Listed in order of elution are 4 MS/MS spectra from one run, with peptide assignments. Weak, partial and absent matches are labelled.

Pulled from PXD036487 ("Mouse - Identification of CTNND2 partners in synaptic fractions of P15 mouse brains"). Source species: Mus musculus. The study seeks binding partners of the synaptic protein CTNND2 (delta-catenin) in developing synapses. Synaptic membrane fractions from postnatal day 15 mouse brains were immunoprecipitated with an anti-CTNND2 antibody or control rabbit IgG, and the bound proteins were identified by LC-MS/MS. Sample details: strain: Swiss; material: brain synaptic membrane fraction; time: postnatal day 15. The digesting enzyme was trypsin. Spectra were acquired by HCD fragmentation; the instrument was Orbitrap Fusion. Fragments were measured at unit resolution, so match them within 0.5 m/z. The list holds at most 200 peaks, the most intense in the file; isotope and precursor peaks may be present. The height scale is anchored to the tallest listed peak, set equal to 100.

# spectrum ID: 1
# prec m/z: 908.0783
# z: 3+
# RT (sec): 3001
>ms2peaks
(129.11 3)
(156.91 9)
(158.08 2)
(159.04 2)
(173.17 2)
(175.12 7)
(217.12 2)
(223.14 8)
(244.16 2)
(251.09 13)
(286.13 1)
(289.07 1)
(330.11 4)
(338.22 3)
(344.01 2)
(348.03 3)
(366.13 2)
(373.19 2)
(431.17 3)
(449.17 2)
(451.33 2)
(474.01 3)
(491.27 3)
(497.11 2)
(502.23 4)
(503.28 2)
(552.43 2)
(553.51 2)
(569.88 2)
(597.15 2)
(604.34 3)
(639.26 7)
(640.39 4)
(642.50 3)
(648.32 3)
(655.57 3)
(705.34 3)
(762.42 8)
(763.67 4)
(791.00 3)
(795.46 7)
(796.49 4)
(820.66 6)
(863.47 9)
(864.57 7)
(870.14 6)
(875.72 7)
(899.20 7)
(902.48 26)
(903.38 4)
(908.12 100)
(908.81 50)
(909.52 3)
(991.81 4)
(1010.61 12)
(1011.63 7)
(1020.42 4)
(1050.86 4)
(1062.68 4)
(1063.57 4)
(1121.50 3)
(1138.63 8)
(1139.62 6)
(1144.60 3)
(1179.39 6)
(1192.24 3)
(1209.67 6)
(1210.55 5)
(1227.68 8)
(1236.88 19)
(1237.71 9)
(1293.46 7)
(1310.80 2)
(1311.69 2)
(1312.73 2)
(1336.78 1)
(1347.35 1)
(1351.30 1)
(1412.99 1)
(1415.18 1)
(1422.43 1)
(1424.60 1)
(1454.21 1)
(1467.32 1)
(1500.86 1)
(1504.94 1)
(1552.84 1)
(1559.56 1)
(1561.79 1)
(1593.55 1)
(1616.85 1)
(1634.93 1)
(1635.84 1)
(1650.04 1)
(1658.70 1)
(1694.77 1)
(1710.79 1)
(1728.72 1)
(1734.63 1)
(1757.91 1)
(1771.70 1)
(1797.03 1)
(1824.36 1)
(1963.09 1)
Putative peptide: HLD(-h2o)ACETM(ox)GNATAICSDKTGTLTTNR
Assignment confidence: 30%
Alternative assignments: HLDACETM(ox)GNAT(-h2o)AICSDKTGTLTTNR (20%); HLDACE(-h2o)TM(ox)GNATAICSDKTGTLTTNR (15%); HLDACET(-h2o)M(ox)GNATAICSDKTGTLTTNR (15%)
Observed mass: 2721.213 Da
Ion assignments (top candidate): y1 (175.12); y2 (289.07); y4 (491.27); y5 (604.34); y6 (705.34); y7 (762.42); y8 (863.47); y24^2 (1236.88); y25^2 (1293.46); b2 (251.09); b3 (348.03); b8 (899.20); y3-NH3 (373.19); y24-H2O^2 (1227.68); b3-H2O (330.11); b21-H2O^2 (1050.86); a2 (223.14); parent-H2O^3 (902.48)

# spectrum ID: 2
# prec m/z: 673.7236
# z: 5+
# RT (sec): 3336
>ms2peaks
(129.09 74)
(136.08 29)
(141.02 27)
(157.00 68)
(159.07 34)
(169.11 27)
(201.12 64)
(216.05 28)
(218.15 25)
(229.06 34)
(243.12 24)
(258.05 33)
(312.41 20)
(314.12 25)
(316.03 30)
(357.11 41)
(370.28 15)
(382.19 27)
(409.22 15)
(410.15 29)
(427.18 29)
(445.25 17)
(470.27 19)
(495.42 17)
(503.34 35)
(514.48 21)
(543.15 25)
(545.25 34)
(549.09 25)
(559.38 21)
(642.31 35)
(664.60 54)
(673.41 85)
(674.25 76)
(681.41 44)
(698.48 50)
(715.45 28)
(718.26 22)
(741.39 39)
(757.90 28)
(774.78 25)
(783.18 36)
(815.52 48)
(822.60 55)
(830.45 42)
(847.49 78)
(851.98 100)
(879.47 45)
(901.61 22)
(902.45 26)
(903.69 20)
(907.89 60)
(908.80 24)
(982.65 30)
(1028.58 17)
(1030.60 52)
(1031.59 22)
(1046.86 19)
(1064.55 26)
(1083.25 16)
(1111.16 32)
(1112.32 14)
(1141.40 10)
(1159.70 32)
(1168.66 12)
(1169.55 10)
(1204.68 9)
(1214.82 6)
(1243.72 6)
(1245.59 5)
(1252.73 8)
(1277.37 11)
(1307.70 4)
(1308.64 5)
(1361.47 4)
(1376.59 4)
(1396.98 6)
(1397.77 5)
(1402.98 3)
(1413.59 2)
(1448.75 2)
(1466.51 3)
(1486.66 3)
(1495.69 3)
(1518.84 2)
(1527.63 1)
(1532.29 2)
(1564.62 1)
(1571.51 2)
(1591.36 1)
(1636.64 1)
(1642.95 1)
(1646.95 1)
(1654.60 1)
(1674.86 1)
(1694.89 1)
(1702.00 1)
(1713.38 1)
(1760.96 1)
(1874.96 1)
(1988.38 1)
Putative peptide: QNAISQPASGSTFSHHSMVSMLGKGFGDVGEAK selected as M+2
Assignment confidence: 98%
Elemental formula: C143H224N42O48S2 | Backbone bonds with an ion: 17 of 32 | Observed mass: 3363.582 Da (M+2 peak)
Ion assignments: y2 (218.15); y5 (503.34); y8 (822.60); y9 (879.47); y11 (1064.55); y13 (1308.64); y14^2 (698.48); y21^2 (1111.16); y21^3 (741.39); y22^3 (774.78); y25^2 (1277.37); y25^3 (851.98); y27^2 (1361.47); y27^3 (907.89); b2 (243.12); b3 (314.12); b4 (427.18); b5 (514.48); b6 (642.31); b7^2 (370.28); b14 (1376.59); y1-H2O (129.09); b4-H2O (409.22); b4-NH3 (410.15); b15-H2O (1495.69)

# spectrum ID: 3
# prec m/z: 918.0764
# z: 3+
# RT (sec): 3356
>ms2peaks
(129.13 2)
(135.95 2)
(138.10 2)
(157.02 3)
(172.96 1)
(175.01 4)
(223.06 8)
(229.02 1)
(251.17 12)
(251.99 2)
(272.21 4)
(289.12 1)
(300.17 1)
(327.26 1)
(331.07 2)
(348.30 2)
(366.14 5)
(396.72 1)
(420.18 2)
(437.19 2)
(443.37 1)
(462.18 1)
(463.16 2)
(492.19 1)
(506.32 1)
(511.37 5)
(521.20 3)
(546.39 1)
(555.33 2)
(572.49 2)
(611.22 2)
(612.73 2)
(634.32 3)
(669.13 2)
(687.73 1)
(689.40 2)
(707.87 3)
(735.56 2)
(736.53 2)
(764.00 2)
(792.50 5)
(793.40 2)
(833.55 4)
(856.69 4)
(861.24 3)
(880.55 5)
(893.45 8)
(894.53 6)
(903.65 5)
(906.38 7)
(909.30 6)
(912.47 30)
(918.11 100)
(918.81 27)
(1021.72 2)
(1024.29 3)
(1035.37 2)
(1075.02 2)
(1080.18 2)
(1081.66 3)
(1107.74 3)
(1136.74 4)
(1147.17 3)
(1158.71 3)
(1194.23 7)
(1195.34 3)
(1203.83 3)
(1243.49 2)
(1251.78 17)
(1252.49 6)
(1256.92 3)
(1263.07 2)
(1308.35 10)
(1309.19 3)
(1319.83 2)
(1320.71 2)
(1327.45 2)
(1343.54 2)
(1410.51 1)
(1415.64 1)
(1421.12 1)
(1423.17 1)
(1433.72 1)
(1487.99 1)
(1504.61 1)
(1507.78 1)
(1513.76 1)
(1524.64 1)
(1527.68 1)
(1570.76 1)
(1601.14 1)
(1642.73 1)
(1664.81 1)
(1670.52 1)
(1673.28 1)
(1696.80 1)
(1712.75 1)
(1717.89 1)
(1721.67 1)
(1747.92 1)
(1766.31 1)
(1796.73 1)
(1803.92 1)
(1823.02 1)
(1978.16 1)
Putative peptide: HLDACETM(ox)GNATAICS(-h2o)DKTGTLTMNR
Assignment confidence: 50%
Alternative assignments: HLDACETM(ox)GNATAICSD(-h2o)KTGTLTMNR (25%); HLDACETM(ox)GNAT(-h2o)AICSDKTGTLTMNR (5%)
Observed mass: 2751.207 Da
Ion assignments (top candidate): y1 (175.01); y2 (289.12); y3 (420.18); y4 (521.20); y5 (634.32); y6 (735.56); y7 (792.50); y7^2 (396.72); y8 (893.45); y9 (1021.72); y9^2 (511.37); y10 (1136.74); y16 (1664.81); y18^3 (612.73); y22^2 (1158.71); y23^2 (1194.23); y24^2 (1251.78); b2 (251.17); b3 (366.14); b4 (437.19); b6 (669.13); y1-H2O (157.02); y2-NH3 (272.21); b3-H2O (348.30); b12-NH3 (1243.49); a2 (223.06); y25^2 or y12 (1308.35); parent-H2O^3 (912.47); y7+i (793.40); y8+i (894.53)

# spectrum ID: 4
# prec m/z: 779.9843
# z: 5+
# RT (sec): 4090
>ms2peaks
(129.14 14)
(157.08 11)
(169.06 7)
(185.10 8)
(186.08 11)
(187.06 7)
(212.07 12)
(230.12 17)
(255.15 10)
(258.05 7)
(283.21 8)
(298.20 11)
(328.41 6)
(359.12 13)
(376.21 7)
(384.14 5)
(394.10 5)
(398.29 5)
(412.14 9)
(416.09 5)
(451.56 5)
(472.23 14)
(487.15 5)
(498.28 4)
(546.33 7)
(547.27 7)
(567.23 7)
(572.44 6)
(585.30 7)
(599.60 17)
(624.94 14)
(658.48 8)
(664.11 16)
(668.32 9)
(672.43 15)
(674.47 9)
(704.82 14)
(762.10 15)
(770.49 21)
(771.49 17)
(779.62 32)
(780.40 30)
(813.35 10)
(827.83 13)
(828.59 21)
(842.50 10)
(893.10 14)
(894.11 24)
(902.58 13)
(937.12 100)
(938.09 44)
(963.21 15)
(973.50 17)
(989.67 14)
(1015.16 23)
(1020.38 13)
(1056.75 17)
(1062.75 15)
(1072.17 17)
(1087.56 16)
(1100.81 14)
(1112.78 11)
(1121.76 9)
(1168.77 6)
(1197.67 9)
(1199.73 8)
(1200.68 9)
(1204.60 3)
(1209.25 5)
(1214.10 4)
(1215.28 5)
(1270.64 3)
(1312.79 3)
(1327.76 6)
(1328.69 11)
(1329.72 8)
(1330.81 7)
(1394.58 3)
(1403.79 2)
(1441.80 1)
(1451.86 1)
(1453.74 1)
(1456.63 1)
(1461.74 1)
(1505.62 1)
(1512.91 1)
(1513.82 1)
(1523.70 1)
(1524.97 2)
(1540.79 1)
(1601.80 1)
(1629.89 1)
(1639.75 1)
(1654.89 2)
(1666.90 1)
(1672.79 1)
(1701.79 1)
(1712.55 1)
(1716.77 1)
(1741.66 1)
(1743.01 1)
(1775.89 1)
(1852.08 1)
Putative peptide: GGPAEGQLQENDRVAMVNGVSMDNVEHAFAVQQLRK selected as M+1
Assignment confidence: 80%
Observed mass: 3894.885 Da (M+1 peak)
Ion assignments: y5 (672.43); y7 (842.50); y8 (989.67); y10 (1197.67); y10^2 (599.60); y11^2 (664.11); y13^2 (770.49); y14 (1654.89); y16^2 (937.12); y18^2 (1015.16); y19^2 (1072.17); y20^2 (1121.76); y28^3 (1062.75); b3 (212.07); b4 (283.21); b5 (412.14); b15^2 (762.10); y1-H2O (129.14); y3-H2O (398.29); b5-H2O (394.10); a4 (255.15); a5 (384.14); b16^2 or y14^2 (827.83)